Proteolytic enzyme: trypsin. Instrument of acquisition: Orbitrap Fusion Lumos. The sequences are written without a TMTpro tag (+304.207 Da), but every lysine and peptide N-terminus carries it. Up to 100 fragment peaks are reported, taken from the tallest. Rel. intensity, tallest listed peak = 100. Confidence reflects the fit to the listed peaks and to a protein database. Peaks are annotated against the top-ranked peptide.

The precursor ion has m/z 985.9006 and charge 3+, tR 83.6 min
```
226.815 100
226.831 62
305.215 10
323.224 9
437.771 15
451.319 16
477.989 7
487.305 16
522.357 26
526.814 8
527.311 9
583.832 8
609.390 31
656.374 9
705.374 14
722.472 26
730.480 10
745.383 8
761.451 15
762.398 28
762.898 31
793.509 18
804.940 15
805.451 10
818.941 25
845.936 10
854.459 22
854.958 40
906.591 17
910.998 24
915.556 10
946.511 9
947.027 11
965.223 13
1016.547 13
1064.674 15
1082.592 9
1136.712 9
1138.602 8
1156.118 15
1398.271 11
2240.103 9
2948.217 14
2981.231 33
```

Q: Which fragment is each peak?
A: 451.319 is y1, 522.357 is y2, 609.390 is y3, 722.472 is y4, 793.509 is y5, 906.591 is y6, 1064.674 is y8, 730.480 is b4, 915.556 is b6, 526.814 is b7^2, 583.832 is b8^2, 705.374 is b10^2, 762.398 is b11^2, 818.941 is b12^2, 854.459 is b13^2, 910.998 is b14^2, 946.511 is b15^2, 845.936 is b13-NH3^2, 1016.547 is b17-H2O^2, 305.215 is whole tag, 527.311 is b7^2 iso1, 762.898 is b11^2 iso1, 854.958 is b13^2 iso1

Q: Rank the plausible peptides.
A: AQLIGQHNQDNLALASALALSAK (0.99)

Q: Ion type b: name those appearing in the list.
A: b4, b6, b7, b8, b10, b11, b12, b13, b14 and b15.

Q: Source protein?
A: MurD protein (murD, Q6MRM3), residues 236 to 258.

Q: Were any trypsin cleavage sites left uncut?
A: The peptide contains none.